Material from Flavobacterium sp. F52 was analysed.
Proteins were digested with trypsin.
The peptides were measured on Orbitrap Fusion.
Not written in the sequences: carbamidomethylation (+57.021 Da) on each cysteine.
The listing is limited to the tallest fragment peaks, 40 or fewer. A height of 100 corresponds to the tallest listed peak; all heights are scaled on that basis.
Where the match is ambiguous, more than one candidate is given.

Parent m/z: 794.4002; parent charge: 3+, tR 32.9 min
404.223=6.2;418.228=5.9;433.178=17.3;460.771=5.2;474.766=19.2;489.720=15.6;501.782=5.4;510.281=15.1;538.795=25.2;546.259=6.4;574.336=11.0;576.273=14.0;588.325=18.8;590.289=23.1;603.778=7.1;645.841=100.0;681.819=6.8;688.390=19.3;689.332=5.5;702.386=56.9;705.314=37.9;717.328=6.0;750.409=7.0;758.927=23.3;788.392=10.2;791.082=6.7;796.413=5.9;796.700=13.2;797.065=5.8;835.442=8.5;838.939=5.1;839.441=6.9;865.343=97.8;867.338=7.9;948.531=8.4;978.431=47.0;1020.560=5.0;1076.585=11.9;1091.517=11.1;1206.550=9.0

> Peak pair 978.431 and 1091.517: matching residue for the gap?
Observed 113.086, residue mass 113.084, matched to leucine or isoleucine (L/I).

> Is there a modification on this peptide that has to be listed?
No reportable modification.

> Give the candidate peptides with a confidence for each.
#1 ISLHQQQLAGVDIICDGEQTR: 99%

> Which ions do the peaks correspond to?
y3: 404.223
y5: 590.289
y6: 705.314
y7: 865.343
y7(2+): 433.178
y8: 978.431
y8(2+): 489.720
y9: 1091.517
y9(2+): 546.259
y10: 1206.550
y10(2+): 603.778
y12(2+): 681.819
y13(2+): 717.328
b7: 835.442
b7(2+): 418.228
b8: 948.531
b8(2+): 474.766
b9(2+): 510.281
b10: 1076.585
b10(2+): 538.795
b11(2+): 588.325
b12(2+): 645.841
b13(2+): 702.386
b14(2+): 758.927
b15(2+): 838.939
b14-17(2+): 750.409
precursor-18(3+): 788.392
b15(2+) 13C: 839.441

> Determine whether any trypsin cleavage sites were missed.
The peptide contains none.

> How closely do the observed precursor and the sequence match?
-0.7 ppm, based on a calculated m/z of 794.4008.

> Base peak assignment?
You are looking at b12(2+) at m/z 645.841, which corresponds to the first 12 residues (ISLHQQQLAGVD), charge 2+.

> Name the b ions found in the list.
b7, b8, b9, b10, b11, b12, b13, b14 and b15.